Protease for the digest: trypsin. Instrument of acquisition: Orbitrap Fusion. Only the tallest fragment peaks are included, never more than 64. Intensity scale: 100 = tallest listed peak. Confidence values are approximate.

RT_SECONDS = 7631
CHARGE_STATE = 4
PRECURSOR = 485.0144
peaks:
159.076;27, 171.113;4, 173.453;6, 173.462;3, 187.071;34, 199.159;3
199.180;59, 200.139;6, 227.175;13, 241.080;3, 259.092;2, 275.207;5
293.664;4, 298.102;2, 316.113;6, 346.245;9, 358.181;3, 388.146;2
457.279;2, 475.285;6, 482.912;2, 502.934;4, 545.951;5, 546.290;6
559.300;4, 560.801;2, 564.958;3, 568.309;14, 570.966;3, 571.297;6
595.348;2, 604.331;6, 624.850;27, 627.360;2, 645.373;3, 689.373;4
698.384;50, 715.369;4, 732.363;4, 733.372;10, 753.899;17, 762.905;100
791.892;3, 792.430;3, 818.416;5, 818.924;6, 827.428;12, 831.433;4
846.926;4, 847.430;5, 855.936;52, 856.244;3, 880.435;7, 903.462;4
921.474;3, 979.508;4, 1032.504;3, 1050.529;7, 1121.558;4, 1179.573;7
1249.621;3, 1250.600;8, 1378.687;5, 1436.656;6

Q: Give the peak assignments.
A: int(GE-CO) = 159.076 | int(IG) = 171.113 | int(GE) = 187.071 | a2 = 199.180 | int(AK) = 200.139 | b2 = 227.175 | int(EE-H2O) = 241.080 | int(EE) = 259.092 | y2 = 275.207 | y5-H2O²⁺ = 293.664 | int(GEE-H2O) = 298.102 | int(GEE) = 316.113 | y3 = 346.245 | y6-H2O²⁺ = 358.181 | y4-H2O = 457.279 | y4 = 475.285 | y9-H2O²⁺ = 559.300 | y9²⁺ = 568.309 | y14³⁺ = 570.966 | y5 = 604.331 | y10²⁺ = 624.850 | y11-H2O²⁺ = 689.373 | y11²⁺ = 698.384 | y6 = 733.372 | y12-H2O²⁺ = 753.899 | y12²⁺ = 762.905 | y13-H2O²⁺ = 818.416 | y13-H2O²⁺+i = 818.924 | y13²⁺ = 827.428 | y14-H2O²⁺ = 846.926 | y14-NH3²⁺ = 847.430 | y14²⁺ = 855.936 | y7 = 880.435 | y8 = 979.508

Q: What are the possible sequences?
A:
1. IIGEEFIRVFEEEAKK, probability 99%

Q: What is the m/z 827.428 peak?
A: Peak at m/z 827.428, assigned y13²⁺: the last 13 residues (EEFIRVFEEEAKK), charge 2+.

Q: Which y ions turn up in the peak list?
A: y2, y3, y4, y5, y6, y7, y8, y9, y10, y11, y12, y13 and y14.

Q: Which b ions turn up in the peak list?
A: b2.